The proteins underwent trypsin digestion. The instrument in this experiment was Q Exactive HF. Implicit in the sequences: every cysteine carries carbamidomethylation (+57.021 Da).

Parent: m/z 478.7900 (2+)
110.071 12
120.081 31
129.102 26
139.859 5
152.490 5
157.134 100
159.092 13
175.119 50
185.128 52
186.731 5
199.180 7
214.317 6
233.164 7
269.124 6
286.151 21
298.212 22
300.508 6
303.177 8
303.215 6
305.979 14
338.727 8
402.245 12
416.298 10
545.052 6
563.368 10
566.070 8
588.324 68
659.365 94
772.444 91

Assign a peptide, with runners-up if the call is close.
ALLAWVQR (confidence 99%)

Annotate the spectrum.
{"157.13": "a2", "159.09": "Imm-W", "175.12": "y1", "185.13": "b2", "286.15": "y2-NH3", "298.21": "b3", "303.18": "y2", "402.25": "y3", "588.32": "y4", "659.37": "y5", "772.44": "y6"}

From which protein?
Calmin (CLMN, Q96JQ2), residues 192 to 199.

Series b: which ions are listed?
b2 and b3.

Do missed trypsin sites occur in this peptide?
Count: 0.

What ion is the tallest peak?
The peak at m/z 157.134 is assigned to a2, which represents the first 2 residues (AL), charge 1+, minus CO.